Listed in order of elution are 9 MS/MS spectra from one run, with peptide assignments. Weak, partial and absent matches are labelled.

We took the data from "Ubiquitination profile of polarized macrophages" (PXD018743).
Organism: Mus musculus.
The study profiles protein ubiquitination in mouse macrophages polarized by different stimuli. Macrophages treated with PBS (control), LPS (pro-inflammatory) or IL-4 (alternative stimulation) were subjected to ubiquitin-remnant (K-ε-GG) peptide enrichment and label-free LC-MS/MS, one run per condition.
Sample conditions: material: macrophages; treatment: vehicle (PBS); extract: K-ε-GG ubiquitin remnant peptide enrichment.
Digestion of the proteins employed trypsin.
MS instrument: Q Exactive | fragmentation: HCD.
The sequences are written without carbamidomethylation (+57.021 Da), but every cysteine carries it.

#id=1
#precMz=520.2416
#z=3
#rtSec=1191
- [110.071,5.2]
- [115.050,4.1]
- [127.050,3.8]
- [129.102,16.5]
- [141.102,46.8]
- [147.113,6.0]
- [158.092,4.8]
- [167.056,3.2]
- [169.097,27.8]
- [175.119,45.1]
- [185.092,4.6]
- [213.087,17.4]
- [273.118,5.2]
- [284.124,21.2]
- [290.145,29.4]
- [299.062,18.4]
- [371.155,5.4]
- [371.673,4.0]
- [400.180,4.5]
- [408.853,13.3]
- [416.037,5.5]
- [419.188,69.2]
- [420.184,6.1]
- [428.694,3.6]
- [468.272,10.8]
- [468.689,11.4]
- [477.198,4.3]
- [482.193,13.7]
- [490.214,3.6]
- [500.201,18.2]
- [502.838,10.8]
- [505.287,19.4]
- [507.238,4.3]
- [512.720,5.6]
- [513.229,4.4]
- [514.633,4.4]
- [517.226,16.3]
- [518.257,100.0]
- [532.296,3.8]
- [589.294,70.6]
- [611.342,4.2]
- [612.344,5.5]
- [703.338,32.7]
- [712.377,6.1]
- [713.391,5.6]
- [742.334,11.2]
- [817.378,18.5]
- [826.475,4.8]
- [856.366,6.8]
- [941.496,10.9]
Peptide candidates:
  PADSEK(+114.04)NNAVEDR, probability 99%
Peaks accounted for:
141.102	a2
158.092	y1-NH3
169.097	b2
175.119	y1
273.118	y2-NH3
284.124	b3
290.145	y2
371.155	b4
371.673	b6++
419.188	y3
420.184	b7-NH3++
428.694	b7++
477.198	b8-NH3++
482.193	b5-H2O
500.201	b5
512.720	b9-NH3++
518.257	y4
589.294	y5
703.338	y6
742.334	b6
817.378	y7

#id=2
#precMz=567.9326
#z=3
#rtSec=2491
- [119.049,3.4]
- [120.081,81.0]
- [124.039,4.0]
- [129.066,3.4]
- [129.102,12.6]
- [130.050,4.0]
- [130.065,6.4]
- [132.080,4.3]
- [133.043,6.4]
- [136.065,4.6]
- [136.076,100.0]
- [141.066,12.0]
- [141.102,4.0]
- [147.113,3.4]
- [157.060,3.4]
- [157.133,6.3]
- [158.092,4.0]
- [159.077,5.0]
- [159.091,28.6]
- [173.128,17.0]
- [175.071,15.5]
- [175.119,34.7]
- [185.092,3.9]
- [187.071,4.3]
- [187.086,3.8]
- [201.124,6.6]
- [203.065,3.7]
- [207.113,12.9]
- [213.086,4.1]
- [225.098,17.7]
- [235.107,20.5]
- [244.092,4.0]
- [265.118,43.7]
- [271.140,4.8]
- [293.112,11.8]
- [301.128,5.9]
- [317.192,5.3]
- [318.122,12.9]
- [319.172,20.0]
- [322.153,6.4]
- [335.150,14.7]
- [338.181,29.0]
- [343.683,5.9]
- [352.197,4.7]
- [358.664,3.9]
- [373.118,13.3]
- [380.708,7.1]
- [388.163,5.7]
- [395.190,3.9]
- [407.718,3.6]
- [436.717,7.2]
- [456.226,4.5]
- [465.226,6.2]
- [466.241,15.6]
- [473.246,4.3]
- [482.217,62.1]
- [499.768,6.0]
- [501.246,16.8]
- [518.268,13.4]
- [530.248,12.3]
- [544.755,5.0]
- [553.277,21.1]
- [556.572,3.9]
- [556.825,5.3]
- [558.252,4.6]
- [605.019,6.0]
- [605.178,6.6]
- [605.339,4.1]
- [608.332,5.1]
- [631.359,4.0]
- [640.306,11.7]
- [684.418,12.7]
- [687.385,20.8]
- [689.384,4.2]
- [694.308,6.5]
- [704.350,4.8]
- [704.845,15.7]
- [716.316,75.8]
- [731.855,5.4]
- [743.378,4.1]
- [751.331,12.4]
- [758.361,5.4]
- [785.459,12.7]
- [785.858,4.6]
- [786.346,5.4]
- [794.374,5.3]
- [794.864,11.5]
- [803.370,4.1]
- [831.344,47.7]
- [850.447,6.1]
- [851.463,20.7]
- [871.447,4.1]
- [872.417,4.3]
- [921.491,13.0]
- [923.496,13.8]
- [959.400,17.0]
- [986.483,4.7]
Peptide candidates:
  LSHYK(+114.04)QN(+0.98)FSFCR, probability 90%
Peaks accounted for:
120.081	Imm-F
133.043	Imm-C(cam)
136.076	Imm-Y
158.092	y1-NH3
173.128	a2
175.119	y1
201.124	b2
207.113	FS-CO internal
225.098	SH internal
235.107	FS internal
244.092	QN(+0.98) internal
301.128	HY internal
318.122	y2-NH3
335.150	y2
338.181	b3
358.664	y5++
388.163	SHY internal
473.246	a4
482.217	y3
501.246	b4
716.316	y5
743.378	b5
751.331	y10++
785.858	y11-H2O++
786.346	y11-NH3++
794.864	y11++
831.344	y6
871.447	b6
959.400	y7
986.483	b7

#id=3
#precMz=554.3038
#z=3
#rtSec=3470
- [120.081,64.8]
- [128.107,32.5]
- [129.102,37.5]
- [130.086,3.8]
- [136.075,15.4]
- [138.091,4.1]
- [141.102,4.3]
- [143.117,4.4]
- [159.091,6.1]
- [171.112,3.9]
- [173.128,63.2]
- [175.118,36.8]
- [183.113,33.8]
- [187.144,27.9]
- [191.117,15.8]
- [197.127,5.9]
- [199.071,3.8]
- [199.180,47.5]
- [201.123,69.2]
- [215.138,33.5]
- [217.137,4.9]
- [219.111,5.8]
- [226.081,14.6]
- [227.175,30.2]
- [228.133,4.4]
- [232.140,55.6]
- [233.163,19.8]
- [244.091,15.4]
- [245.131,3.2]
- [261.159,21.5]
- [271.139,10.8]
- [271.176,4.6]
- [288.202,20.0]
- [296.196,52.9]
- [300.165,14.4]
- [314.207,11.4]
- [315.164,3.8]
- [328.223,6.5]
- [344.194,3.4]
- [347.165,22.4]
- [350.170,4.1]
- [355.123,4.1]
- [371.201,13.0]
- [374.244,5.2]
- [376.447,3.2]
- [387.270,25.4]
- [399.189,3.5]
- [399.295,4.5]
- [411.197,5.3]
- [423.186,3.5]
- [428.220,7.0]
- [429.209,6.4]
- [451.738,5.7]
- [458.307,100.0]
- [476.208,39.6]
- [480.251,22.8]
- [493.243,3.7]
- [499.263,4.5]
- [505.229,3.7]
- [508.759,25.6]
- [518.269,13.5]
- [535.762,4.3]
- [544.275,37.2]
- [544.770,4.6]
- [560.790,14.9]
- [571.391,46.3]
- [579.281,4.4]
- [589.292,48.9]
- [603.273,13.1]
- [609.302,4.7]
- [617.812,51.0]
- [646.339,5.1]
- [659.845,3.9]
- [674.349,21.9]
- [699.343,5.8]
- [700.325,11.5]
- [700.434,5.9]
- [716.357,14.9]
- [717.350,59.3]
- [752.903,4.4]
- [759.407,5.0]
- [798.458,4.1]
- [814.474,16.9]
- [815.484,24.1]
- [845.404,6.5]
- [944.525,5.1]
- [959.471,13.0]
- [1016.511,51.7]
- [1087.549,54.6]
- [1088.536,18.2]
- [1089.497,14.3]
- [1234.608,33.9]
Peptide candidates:
  GK(+114.04)ESSIENEIAVLR with an M+2 precursor, probability 90%
Peaks accounted for:
175.118	y1
271.176	y2-NH3
288.202	y2
300.165	b2
350.170	b6-NH3++
387.270	y3
411.197	b3-H2O
429.209	b3
458.307	y4
571.391	y5
603.273	b5
700.434	y6
716.357	b6
814.474	y7
815.484	y7 M+1
845.404	b7

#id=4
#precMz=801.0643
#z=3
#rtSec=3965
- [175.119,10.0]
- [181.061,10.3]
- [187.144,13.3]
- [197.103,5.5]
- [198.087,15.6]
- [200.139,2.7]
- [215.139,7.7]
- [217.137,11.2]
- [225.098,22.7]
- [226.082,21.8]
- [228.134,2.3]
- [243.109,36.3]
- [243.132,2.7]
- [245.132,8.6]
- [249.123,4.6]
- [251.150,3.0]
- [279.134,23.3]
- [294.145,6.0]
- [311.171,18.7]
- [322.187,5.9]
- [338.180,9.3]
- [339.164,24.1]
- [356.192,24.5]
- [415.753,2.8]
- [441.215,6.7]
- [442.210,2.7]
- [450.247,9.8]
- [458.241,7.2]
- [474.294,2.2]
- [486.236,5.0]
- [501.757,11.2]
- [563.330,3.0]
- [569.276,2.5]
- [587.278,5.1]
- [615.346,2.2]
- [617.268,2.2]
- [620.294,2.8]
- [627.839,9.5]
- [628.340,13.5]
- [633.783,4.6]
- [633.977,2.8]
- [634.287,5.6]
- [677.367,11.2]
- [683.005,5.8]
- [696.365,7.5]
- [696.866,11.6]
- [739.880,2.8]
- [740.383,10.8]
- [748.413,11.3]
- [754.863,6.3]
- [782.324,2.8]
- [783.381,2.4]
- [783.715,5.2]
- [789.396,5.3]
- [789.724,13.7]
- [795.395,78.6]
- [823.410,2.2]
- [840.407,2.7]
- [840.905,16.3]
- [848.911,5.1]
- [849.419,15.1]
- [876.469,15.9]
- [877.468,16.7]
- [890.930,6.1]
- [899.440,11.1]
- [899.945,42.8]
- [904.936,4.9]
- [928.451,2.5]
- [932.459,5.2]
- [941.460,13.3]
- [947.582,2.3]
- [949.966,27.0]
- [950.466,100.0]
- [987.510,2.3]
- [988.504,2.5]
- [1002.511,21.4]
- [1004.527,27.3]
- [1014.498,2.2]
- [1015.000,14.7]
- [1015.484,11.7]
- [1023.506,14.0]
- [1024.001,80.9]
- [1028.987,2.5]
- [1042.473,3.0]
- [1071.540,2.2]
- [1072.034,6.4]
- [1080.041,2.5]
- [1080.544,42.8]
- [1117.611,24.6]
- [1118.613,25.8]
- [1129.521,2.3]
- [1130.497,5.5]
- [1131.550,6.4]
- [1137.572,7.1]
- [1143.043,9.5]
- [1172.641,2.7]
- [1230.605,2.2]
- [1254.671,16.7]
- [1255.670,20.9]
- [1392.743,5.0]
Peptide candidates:
  QNLFTTW(+31.99)SHHLQQANIQFR, probability 90%
Peaks accounted for:
175.119	y1
200.139	NL-CO internal
225.098	b2-H2O
226.082	b2-NH3
228.134	NL internal
243.109	b2
249.123	FT internal
251.150	HL internal
322.187	y2
338.180	b3-H2O
339.164	b3-NH3
356.192	b3
450.247	y3
486.236	b4-NH3
563.330	y4
587.278	b5-NH3
627.839	y10++
628.340	y10++ M+1
633.783	b10-H2O++
634.287	b10-H2O++ M+1
677.367	y5
696.365	y11++
696.866	y11++ M+1
739.880	y12++
748.413	y6
795.395	precursor-NH3+++
840.407	y13-NH3++
848.911	y13++
876.469	y7
877.468	y7 M+1
890.930	y14-NH3++
899.440	y14++
941.460	y15-NH3++
949.966	y15++
987.510	y8-NH3
988.504	y8-NH3 M+1
1004.527	y8
1014.498	y16-H2O++
1023.506	y16++
1080.041	y17++
1117.611	y9
1118.613	y9 M+1
1130.497	b9-NH3
1254.671	y10
1255.670	y10 M+1

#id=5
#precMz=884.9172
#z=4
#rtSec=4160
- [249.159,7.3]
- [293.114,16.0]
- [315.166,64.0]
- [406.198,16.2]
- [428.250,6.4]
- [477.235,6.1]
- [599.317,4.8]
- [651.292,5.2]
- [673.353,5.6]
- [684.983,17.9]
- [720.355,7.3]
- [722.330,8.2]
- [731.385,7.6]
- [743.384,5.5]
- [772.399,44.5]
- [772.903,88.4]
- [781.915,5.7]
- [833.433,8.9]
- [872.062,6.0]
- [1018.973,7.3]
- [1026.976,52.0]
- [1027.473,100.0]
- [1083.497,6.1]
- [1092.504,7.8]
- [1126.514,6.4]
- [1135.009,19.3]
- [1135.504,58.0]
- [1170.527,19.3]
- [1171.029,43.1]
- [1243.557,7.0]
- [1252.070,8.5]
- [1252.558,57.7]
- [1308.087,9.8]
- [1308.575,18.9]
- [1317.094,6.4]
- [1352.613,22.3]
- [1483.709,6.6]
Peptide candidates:
  TNVLYELAQYASEPSEQEHLHK(+114.04)MASSSGEGK with an M+2 precursor, probability 90%
Peaks accounted for:
315.166	b3
406.198	LYE internal
428.250	b4
477.235	YELA internal
651.292	y7
684.983	y18+++
720.355	b6
722.330	y8
833.433	b7
1026.976	y18++
1027.473	y18++ M+1
1135.009	y20++
1135.504	y20++ M+1
1170.527	y21++
1171.029	y21++ M+1
1252.070	y22++

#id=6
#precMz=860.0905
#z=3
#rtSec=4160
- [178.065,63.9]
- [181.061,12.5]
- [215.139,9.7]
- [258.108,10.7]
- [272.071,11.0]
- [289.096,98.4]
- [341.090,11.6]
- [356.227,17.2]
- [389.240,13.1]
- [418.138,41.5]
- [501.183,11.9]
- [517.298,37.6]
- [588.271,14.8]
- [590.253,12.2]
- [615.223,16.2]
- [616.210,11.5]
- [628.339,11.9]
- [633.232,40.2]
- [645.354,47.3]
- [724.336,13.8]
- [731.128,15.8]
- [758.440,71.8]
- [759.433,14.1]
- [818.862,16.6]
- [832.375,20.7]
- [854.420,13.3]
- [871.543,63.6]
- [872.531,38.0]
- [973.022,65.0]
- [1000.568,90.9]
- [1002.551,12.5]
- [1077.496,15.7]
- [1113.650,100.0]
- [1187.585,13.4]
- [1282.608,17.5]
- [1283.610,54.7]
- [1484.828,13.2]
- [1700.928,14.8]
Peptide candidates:
  CQETNPFSEEK(+114.04)LELLQQEIK with an M+1 precursor, probability 99%
Peaks accounted for:
258.108	QE internal
272.071	b2-NH3
289.096	b2
356.227	K(+114.04)L internal
389.240	y3
418.138	b3
501.183	b4-H2O
517.298	y4
615.223	b5-H2O
616.210	b5-NH3
628.339	y5-NH3
633.232	b5
645.354	y5
758.440	y6
973.022	y15++
1000.568	y8
1113.650	y9
1484.828	y11
1700.928	y13

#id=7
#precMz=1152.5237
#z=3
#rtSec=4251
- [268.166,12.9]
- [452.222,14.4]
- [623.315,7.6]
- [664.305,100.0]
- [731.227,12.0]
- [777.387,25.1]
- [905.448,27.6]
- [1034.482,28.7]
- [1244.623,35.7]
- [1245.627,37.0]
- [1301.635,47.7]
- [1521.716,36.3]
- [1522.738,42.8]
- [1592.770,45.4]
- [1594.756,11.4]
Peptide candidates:
  DICSK(+114.04)YFYDQCPAVAGYGPIEQLPDYNR with an M+2 precursor, probability 90%
Peaks accounted for:
268.166	PAV internal
452.222	y3
664.305	y5
777.387	y6
905.448	y7
1034.482	y8
1244.623	y10
1245.627	y10 M+1
1301.635	y11
1521.716	y13
1592.770	y14

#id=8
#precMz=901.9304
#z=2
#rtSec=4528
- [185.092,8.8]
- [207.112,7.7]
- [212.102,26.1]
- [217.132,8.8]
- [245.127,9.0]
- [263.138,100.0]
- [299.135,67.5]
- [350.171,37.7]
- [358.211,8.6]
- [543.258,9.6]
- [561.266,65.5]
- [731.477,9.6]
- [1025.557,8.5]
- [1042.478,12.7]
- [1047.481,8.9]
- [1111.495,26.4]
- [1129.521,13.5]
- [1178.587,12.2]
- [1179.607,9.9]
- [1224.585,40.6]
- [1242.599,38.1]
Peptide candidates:
  HTAM(+15.99)VSWGGVSIPNSPF, probability 90%
Peaks accounted for:
185.092	SP internal
212.102	PN internal
245.127	y2-H2O
263.138	y2
299.135	PNS internal
350.171	y3
543.258	y5-H2O
561.266	y5
1042.478	b10
1111.495	b11-H2O
1178.587	b12-CH4SO
1224.585	b12-H2O
1242.599	b12

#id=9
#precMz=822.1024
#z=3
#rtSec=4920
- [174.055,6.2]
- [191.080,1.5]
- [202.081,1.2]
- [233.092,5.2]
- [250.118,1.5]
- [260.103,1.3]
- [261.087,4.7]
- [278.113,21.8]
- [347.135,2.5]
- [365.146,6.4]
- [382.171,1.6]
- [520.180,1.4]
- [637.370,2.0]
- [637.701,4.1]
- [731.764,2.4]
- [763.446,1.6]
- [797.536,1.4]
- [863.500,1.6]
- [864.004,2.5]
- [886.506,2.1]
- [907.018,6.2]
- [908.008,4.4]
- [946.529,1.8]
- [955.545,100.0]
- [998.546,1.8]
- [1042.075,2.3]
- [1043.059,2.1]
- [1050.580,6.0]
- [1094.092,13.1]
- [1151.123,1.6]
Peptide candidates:
  YNSW(+3.99)PSSLQELLRPTFPGVIR, probability 40%
  anything else, probability 60%
Peaks accounted for:
202.081	NS internal
250.118	a2
260.103	b2-H2O
261.087	b2-NH3
278.113	b2
347.135	b3-H2O
365.146	b3
763.446	y13++
863.500	y15++
864.004	y15++ M+1
886.506	y8
907.018	y16++
946.529	y17-H2O++
955.545	y17++
1042.075	y18-NH3++
1050.580	y18++
1094.092	y19++
1151.123	y20++